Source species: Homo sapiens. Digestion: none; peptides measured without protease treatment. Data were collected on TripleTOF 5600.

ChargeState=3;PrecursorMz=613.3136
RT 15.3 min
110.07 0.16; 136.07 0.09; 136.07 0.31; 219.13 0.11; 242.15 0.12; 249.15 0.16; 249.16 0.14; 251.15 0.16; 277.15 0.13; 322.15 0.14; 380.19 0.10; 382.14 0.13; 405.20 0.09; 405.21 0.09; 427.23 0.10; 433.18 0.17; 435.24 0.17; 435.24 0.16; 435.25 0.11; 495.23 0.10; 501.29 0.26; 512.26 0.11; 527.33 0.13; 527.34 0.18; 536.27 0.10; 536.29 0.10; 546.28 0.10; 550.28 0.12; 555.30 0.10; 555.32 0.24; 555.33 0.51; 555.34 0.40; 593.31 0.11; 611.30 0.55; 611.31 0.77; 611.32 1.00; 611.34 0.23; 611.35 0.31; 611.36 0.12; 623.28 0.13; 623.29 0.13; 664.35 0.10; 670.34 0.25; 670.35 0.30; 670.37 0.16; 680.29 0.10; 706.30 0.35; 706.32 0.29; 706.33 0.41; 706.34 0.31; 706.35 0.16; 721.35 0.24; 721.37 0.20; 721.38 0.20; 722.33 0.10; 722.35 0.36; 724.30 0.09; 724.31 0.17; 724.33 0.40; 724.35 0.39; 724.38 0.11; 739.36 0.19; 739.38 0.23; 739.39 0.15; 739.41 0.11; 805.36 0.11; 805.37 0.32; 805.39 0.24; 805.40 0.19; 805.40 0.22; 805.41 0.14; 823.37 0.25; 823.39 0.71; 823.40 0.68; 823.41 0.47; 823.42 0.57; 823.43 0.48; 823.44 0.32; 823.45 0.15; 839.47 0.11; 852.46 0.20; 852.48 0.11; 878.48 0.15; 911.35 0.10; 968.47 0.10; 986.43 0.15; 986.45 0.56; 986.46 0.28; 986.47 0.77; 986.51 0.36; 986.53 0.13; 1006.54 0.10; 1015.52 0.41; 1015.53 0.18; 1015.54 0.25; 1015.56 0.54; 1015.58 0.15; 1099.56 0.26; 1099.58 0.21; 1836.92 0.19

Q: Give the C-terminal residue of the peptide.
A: Glycine, G.

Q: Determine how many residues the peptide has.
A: Residue count: 16.

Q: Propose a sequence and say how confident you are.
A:
* IHEDQTVYIQPSHLTG 99%

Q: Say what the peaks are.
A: imm(H) 110.07; imm(Y) 136.07; b2 251.15; internal PSH 322.15; b3 380.19; internal HED 382.14; internal YIQ 405.21; y4 427.23; internal PSHL 435.24; b4 495.23; internal PSHLT 536.29; b9^2 550.28; y6-H2O 593.31; y6 611.31; b5 623.28; b6-H2O 706.32; b12^2 706.35; y7-H2O 721.35; y7-NH3 722.35; b6 724.33; y7 739.38; b7-H2O 805.39; b7 823.40; y8 852.46; b8-H2O 968.47; b8 986.46; y9 1015.52; b9 1099.56

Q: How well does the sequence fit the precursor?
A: The computed m/z is 613.3075; the error is therefore +10.0 ppm.

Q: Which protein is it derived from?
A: Ferric-chelate reductase 1 (FRRS1, Q6ZNA5), residues 262 to 277.